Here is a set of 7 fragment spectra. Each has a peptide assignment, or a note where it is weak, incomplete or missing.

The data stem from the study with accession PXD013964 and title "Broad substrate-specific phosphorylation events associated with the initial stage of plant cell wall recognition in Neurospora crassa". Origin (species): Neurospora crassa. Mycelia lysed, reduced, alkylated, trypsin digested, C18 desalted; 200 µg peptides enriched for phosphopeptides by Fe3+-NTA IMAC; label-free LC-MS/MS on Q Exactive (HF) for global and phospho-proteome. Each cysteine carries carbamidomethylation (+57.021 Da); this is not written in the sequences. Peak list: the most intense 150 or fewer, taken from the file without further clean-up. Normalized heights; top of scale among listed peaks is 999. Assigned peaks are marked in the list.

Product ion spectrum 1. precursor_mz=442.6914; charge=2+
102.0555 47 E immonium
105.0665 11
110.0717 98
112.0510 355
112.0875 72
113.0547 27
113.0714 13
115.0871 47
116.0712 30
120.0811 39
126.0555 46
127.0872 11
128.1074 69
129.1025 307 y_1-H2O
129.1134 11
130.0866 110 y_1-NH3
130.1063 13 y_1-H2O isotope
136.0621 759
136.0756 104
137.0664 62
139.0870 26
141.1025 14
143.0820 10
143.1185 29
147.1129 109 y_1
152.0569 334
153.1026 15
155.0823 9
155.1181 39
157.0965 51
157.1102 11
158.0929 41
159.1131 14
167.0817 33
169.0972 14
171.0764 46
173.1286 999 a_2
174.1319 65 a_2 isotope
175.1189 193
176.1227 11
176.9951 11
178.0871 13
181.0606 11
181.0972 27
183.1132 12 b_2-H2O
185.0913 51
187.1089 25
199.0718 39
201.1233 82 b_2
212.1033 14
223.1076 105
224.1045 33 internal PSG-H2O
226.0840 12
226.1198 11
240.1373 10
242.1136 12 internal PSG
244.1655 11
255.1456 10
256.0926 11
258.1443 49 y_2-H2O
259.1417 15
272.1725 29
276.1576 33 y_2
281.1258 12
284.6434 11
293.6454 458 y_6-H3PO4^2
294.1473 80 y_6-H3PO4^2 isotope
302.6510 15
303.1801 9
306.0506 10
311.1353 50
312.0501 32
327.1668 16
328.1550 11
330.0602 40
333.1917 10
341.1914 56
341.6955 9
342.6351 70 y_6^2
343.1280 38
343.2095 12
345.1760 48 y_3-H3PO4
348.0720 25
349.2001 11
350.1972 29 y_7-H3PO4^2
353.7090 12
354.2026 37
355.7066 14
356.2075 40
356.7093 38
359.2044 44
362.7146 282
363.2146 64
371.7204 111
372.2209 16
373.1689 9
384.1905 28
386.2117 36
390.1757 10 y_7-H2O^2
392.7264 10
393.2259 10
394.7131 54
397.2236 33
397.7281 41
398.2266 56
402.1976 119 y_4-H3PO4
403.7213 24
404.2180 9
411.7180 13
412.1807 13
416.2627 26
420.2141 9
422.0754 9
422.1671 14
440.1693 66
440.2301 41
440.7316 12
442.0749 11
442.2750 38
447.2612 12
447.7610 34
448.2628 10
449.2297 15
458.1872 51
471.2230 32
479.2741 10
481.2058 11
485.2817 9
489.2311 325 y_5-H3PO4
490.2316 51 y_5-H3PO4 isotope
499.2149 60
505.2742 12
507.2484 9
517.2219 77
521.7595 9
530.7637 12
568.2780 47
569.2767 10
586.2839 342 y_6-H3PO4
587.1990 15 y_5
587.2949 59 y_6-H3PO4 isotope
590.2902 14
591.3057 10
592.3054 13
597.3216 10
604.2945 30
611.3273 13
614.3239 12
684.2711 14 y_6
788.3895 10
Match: SIPSGS(ph)EK
Chance of being right: 70%
Also possible: SIPS(ph)GSEK (30%)
The doubt is over which residue is modified.
Measured neutral mass: 883.368 Da

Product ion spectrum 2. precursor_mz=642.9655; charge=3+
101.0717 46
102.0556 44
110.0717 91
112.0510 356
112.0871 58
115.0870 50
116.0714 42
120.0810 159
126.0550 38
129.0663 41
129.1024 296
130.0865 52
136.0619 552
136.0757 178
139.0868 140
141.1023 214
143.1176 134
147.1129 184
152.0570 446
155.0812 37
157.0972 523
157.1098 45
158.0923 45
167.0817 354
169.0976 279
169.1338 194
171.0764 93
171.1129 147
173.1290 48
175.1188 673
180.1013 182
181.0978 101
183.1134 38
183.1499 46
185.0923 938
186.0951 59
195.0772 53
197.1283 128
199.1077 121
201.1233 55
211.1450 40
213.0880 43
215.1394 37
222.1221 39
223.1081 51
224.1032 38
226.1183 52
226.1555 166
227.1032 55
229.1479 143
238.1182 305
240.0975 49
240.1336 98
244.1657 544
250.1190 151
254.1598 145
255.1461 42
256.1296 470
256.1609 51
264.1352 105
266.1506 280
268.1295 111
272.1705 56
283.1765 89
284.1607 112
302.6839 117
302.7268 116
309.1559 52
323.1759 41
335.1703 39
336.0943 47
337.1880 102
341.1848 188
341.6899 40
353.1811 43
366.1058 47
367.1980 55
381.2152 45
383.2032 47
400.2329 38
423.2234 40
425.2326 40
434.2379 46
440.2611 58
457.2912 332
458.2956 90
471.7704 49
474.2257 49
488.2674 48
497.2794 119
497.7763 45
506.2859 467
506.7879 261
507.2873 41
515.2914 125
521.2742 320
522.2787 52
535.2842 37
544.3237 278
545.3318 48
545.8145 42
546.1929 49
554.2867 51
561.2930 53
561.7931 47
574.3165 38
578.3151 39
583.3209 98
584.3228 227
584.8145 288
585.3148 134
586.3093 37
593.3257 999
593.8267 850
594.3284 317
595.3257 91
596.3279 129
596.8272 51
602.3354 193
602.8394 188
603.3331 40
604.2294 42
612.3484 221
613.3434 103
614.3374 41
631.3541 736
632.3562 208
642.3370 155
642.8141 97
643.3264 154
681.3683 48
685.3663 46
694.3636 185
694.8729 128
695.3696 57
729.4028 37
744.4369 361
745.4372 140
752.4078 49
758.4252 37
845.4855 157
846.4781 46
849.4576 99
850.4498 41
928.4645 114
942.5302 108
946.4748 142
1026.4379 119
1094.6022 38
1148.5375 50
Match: unidentified
Measured neutral mass: 1925.875 Da

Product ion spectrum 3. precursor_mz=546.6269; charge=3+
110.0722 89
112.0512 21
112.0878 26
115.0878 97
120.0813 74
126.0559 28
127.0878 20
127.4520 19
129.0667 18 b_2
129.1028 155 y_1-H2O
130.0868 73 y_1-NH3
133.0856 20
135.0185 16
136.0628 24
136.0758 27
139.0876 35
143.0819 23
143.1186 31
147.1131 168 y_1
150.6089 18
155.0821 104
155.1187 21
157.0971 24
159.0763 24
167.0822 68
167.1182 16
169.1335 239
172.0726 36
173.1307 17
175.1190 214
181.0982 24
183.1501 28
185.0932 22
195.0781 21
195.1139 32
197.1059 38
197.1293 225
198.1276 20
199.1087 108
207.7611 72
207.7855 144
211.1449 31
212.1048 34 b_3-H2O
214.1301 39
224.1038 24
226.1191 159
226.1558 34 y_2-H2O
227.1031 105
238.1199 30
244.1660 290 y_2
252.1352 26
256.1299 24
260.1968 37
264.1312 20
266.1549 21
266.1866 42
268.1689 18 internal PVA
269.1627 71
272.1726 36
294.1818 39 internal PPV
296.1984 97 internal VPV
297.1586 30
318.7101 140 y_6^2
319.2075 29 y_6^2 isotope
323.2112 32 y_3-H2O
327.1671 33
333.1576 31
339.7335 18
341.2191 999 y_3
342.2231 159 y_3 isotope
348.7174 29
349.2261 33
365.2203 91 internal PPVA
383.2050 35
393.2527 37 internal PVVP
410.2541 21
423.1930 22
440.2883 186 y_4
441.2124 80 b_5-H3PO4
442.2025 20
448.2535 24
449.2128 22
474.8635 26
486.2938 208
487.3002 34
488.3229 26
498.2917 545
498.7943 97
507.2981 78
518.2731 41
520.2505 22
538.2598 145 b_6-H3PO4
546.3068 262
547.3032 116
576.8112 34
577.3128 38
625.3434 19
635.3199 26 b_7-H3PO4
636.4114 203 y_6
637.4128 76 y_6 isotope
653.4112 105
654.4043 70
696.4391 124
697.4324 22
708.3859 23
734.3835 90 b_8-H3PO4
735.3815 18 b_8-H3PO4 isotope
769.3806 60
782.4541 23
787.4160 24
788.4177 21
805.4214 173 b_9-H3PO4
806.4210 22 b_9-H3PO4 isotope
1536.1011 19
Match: AGTQT(ph)PPVAVPVVPPK
Chance of being right: 95%
Also possible: AGT(ph)QTPPVAVPVVPPK (5%)
The doubt is over which residue is modified.
Error: -0.1 ppm
Intensity explained: 40%
Measured neutral mass: 1636.859 Da

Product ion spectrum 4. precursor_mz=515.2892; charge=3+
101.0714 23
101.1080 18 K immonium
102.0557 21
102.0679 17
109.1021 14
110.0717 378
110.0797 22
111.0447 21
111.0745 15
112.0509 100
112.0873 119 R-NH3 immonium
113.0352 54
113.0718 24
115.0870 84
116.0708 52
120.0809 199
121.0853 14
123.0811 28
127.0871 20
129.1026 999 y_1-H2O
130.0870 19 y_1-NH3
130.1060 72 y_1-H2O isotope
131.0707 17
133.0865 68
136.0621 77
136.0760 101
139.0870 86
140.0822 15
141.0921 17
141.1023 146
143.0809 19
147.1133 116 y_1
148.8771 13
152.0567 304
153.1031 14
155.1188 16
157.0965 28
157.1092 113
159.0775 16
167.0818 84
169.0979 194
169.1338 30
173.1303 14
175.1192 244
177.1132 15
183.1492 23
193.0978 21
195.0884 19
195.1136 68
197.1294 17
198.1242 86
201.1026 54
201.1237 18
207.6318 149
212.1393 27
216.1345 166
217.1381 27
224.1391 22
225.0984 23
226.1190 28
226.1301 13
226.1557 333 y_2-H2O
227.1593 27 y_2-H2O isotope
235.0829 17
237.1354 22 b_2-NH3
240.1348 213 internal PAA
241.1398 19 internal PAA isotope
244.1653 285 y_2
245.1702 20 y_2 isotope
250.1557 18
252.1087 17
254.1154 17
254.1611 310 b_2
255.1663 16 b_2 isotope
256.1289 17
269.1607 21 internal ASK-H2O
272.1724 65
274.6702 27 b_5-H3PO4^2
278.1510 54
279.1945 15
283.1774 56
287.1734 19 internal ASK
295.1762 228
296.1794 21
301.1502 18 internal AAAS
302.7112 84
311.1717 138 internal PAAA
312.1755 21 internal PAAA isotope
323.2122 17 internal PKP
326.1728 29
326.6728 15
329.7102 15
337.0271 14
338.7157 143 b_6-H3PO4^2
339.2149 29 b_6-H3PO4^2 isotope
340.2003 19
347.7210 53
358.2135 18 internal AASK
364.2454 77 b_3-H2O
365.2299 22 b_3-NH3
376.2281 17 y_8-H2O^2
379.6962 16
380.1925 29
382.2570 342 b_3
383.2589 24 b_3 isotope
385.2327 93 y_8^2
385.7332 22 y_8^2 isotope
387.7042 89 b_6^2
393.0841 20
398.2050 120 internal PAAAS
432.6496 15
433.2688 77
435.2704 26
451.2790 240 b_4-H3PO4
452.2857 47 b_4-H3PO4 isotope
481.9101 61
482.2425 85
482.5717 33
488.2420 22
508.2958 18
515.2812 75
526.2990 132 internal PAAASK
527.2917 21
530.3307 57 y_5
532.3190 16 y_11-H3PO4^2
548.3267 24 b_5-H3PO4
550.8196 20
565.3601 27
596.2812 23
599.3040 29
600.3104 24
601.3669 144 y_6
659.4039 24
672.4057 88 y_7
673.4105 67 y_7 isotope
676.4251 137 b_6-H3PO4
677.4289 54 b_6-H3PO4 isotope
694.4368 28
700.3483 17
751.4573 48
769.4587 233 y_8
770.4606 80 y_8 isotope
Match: RPKS(ph)PKPAAASKPK isolated at M+1
Chance of being right: 99%
Intensity explained: 51%
Measured neutral mass: 1542.846 Da (M+1 peak)

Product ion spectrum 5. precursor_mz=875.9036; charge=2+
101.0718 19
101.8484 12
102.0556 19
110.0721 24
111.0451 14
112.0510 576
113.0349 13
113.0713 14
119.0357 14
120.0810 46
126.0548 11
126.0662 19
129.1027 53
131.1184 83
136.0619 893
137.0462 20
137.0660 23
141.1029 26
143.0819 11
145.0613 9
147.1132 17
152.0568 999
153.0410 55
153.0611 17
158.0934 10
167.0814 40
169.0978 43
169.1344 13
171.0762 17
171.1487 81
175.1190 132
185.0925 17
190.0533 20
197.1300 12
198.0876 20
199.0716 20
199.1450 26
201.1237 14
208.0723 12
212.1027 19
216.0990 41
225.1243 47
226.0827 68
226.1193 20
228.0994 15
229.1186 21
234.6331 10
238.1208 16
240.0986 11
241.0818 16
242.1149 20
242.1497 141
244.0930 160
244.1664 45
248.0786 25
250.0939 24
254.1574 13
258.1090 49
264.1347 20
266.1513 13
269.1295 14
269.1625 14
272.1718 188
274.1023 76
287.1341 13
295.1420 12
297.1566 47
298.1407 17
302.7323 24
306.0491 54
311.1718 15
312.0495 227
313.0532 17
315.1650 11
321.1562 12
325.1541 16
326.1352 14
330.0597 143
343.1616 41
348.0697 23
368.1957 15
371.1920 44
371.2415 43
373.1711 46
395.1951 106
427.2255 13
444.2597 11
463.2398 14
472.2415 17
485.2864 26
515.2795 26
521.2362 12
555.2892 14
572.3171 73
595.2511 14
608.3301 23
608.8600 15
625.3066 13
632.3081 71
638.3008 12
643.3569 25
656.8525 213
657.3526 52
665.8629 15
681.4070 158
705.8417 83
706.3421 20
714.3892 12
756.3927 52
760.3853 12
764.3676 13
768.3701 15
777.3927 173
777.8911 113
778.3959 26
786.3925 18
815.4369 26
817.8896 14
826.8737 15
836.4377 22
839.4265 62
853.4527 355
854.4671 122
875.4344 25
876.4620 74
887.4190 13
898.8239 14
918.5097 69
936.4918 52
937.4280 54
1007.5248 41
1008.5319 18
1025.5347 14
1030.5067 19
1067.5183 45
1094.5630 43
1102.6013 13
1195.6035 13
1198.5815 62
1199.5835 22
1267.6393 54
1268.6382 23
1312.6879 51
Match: none found
Measured neutral mass: 1749.793 Da

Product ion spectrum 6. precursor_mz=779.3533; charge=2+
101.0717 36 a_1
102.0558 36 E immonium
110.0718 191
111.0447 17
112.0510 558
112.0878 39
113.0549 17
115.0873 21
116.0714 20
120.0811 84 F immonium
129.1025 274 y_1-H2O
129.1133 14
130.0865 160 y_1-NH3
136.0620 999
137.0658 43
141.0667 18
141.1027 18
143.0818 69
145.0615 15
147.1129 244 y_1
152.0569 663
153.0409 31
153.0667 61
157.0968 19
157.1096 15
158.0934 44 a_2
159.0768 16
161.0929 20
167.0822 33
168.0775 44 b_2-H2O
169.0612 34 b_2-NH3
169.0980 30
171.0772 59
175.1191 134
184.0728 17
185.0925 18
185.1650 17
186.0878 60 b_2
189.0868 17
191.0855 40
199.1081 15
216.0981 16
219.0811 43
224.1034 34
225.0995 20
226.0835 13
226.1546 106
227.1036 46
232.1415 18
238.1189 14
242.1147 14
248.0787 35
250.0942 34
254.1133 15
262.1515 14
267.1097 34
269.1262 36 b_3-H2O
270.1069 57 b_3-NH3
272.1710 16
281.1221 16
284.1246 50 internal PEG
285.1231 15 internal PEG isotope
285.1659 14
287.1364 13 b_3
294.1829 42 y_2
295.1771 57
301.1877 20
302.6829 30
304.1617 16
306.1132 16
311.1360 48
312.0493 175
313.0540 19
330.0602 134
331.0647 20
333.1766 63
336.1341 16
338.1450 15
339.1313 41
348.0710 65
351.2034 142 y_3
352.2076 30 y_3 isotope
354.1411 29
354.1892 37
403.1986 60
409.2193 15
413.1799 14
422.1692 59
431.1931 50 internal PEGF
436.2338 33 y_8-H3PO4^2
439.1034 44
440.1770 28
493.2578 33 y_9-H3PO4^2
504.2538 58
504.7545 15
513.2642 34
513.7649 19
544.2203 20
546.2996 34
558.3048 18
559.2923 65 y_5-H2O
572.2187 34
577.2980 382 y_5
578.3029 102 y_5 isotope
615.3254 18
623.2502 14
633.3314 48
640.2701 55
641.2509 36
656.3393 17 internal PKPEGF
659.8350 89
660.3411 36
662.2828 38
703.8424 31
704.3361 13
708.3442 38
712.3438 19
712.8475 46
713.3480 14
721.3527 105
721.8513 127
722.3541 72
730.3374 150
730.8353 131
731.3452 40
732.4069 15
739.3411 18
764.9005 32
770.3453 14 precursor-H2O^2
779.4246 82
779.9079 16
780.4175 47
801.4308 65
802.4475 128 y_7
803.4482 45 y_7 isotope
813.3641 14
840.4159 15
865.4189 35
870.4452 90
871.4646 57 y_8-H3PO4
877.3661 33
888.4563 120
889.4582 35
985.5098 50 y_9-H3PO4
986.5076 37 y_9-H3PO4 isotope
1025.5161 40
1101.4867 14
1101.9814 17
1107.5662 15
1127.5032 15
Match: QGTSTNS(ph)PKPEGFK
Chance of being right: 99%
Error: +3.1 ppm
Intensity explained: 26%
Measured neutral mass: 1556.692 Da

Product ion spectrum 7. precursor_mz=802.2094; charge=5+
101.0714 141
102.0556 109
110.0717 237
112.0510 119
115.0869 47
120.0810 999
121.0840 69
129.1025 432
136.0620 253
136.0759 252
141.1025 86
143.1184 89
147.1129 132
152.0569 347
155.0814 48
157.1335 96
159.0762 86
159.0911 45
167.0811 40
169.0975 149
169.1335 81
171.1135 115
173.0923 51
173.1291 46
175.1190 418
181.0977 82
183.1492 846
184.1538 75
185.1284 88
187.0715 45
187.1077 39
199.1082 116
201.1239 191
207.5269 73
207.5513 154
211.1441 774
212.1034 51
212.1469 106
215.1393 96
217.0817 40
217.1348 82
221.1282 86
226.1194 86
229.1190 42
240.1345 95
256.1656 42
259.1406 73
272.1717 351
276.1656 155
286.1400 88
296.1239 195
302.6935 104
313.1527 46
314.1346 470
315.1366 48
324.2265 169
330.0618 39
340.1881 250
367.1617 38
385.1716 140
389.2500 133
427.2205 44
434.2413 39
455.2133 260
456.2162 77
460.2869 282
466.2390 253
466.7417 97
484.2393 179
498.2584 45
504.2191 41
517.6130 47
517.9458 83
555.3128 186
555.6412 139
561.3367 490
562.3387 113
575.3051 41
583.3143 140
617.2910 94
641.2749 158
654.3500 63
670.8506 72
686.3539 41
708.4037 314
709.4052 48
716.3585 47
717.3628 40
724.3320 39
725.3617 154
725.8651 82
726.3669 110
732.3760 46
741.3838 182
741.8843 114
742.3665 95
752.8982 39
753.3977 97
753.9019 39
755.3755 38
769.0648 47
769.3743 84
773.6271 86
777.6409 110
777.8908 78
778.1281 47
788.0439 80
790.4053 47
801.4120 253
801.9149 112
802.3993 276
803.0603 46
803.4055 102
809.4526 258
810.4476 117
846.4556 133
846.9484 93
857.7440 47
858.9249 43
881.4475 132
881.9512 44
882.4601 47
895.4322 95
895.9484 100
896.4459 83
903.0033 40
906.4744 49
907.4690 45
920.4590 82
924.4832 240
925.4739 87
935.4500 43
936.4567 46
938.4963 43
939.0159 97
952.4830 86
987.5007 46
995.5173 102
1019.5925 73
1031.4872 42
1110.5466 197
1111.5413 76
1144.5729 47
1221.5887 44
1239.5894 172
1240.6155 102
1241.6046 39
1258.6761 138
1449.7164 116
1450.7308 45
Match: none found
Measured neutral mass: 4006.011 Da